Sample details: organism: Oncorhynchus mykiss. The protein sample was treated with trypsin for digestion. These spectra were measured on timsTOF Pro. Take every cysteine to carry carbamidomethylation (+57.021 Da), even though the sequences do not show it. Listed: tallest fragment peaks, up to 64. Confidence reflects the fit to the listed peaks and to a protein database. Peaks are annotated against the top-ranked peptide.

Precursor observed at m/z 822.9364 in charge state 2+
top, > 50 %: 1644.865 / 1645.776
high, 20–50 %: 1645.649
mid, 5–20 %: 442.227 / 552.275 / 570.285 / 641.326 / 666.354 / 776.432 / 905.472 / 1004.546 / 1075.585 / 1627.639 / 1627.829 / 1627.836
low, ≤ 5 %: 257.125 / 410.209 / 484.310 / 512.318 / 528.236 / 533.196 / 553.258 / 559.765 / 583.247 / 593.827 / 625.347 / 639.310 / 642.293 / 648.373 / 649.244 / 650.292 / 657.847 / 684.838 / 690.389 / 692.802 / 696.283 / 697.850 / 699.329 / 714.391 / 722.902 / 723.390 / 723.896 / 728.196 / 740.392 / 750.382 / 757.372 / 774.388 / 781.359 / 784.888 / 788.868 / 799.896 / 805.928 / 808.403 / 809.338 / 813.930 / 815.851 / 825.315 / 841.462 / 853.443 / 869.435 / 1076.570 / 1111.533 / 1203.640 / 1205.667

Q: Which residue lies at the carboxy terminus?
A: The residue is lysine (K).

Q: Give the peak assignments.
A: [(442.227, "b4"), (484.310, "y4-NH3"), (552.275, "b5-H2O"), (553.258, "b5-NH3"), (570.285, "b5"), (641.326, "b6"), (648.373, "y5"), (657.847, "y11-NH3++"), (666.354, "y11++"), (714.391, "y12-NH3++"), (722.902, "y12++"), (740.392, "b7"), (776.432, "y6"), (813.930, "precursor-H2O++"), (869.435, "b8"), (905.472, "y7"), (1004.546, "y8"), (1075.585, "y9"), (1203.640, "y10"), (1644.865, "precursor")]

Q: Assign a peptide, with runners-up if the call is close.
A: AELQQAVEQM(ox)QIIK (99%)

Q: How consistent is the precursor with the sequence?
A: The expected m/z is 822.9349, making the error +1.8 ppm.

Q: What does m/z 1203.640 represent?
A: It is y10 at m/z 1203.640: the last 10 residues (QAVEQMQIIK), charge 1+.

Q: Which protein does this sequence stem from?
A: EF-hand domain-containing protein (GSONMT00081647001, A0A060VZR9, Oncorhynchus mykiss), residues 385 to 398; it is shared, with other genes numbering 3.